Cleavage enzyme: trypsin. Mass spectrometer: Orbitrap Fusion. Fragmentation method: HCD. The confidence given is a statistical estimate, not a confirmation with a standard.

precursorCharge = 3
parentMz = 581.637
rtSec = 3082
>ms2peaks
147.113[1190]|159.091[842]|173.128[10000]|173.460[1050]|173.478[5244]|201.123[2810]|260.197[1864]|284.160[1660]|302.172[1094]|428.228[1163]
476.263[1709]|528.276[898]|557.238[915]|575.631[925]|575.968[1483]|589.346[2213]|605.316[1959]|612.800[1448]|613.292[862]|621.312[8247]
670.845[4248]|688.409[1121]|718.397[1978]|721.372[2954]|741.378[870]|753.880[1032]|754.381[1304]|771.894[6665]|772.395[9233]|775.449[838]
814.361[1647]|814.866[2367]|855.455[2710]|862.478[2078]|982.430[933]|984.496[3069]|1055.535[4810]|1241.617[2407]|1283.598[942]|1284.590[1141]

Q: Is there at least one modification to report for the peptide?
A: None to report.

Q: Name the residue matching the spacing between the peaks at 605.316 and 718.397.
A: Gap: 113.081 | Match: leucine or isoleucine (L/I) | Residue mass: 113.084

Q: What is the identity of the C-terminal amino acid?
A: K, that is, lysine.

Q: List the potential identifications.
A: SLTTVWAEHLSEEIK - near certain, 99%

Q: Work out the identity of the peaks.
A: {"147.113": "y1", "159.091": "immonium W", "173.128": "a2", "201.123": "b2", "260.197": "y2", "284.160": "b3-H2O", "302.172": "b3", "428.228": "y7²⁺", "528.276": "y9²⁺", "575.631": "parent-H2O³⁺", "575.968": "parent-H2O³⁺ iso1", "605.316": "y5", "612.800": "y10-NH3²⁺", "621.312": "y10²⁺", "670.845": "y11²⁺", "718.397": "y6", "721.372": "y12²⁺", "771.894": "y13²⁺", "772.395": "y13²⁺ iso1", "855.455": "y7", "984.496": "y8", "1055.535": "y9", "1241.617": "y10"}

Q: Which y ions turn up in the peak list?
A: y1, y2, y5, y6, y7, y8, y9, y10, y11, y12 and y13.

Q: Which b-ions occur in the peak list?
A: b2 and b3.

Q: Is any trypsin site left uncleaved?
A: Zero missed sites.